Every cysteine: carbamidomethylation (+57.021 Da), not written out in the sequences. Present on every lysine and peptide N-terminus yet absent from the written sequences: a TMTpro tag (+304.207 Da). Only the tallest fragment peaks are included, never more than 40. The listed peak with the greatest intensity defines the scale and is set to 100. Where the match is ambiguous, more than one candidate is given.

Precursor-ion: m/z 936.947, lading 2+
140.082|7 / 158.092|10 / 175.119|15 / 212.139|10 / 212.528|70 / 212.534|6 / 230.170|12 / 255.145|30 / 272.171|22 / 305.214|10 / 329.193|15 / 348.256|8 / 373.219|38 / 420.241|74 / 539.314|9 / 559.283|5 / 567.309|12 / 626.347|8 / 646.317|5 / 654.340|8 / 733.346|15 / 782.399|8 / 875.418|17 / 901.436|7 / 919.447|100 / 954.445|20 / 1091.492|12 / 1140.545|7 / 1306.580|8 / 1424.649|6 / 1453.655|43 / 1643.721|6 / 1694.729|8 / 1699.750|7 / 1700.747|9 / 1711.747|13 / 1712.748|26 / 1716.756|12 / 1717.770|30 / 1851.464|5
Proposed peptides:
1. DFSQGDSVSSGETPR	confident
Mods: only the fixed ones | Intensity explained: 64% | Backbone bonds with an ion: 11 of 14 | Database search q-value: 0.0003
Annotation:
| m/z | ion |
|---|---|
| 919.447 | y9 |
| 420.241 | b1 |
| 1453.655 | y14 |
| 373.219 | y3 |
| 255.145 | y2-17 |
| 272.171 | y2 |
| 954.445 | b6 |
| 733.346 | y7 |
| 175.119 | y1 |
| 567.309 | b2 |
| 1091.492 | y11 |
| 158.092 | y1-17 |
| 305.214 | intact tag |
| 539.314 | a2 |
| 782.399 | b4 |
| 654.340 | b3 |
| 1306.580 | y13 |
| 626.347 | a3 |
| 901.436 | y9-18 |
| 1140.545 | b8 |
| 559.283 | y5 |
| 646.317 | y6 |

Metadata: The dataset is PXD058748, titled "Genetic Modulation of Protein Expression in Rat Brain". The sample comes from Rattus norvegicus. Proteolytic enzyme: trypsin. Measured on Orbitrap Fusion (HCD).